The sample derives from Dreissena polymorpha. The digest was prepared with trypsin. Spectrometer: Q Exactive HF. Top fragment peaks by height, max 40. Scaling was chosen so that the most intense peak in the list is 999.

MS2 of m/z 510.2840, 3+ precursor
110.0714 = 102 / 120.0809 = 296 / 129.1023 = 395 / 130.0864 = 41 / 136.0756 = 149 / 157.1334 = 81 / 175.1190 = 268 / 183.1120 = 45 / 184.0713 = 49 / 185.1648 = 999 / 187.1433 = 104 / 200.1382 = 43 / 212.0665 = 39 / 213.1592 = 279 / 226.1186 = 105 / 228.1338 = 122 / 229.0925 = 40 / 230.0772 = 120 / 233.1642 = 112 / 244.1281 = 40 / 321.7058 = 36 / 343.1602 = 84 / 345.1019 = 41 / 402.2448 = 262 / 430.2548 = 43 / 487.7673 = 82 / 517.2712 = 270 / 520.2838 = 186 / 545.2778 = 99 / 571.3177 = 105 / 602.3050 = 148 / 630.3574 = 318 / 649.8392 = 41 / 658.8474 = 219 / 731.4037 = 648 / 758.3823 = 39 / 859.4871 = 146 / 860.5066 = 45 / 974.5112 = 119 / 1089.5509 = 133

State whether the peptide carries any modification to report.
Negative.

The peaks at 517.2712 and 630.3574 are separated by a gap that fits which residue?
Subtraction gives 113.0862, which matches the residue mass of leucine or isoleucine (L/I) (113.0841).

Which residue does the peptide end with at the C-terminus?
Arginine, written R.

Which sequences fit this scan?
LVLNDDKTIDNLR (confidence 99%)

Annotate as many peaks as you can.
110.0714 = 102 [unassigned] / 120.0809 = 296 [unassigned] / 129.1023 = 395 [unassigned] / 130.0864 = 41 [unassigned] / 136.0756 = 149 [unassigned] / 157.1334 = 81 [unassigned] / 175.1190 = 268 [y1] / 183.1120 = 45 [unassigned] / 184.0713 = 49 [unassigned] / 185.1648 = 999 [a2] / 187.1433 = 104 [unassigned] / 200.1382 = 43 [internal LN-CO] / 212.0665 = 39 [unassigned] / 213.1592 = 279 [b2] / 226.1186 = 105 [unassigned] / 228.1338 = 122 [internal LN] / 229.0925 = 40 [unassigned] / 230.0772 = 120 [internal ND] / 233.1642 = 112 [unassigned] / 244.1281 = 40 [internal DK] / 321.7058 = 36 [unassigned] / 343.1602 = 84 [internal LND] / 345.1019 = 41 [internal NDD] / 402.2448 = 262 [y3] / 430.2548 = 43 [y7 2+] / 487.7673 = 82 [y8 2+] / 517.2712 = 270 [y4] / 520.2838 = 186 [unassigned] / 545.2778 = 99 [y9 2+] / 571.3177 = 105 [unassigned] / 602.3050 = 148 [y10 2+] / 630.3574 = 318 [y5] / 649.8392 = 41 [y11-H2O 2+] / 658.8474 = 219 [y11 2+] / 731.4037 = 648 [y6] / 758.3823 = 39 [unassigned] / 859.4871 = 146 [y7] / 860.5066 = 45 [unassigned] / 974.5112 = 119 [y8] / 1089.5509 = 133 [y9]

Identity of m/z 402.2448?
The annotation at m/z 402.2448 is y3, which stands for the last 3 residues (NLR), charge 1+.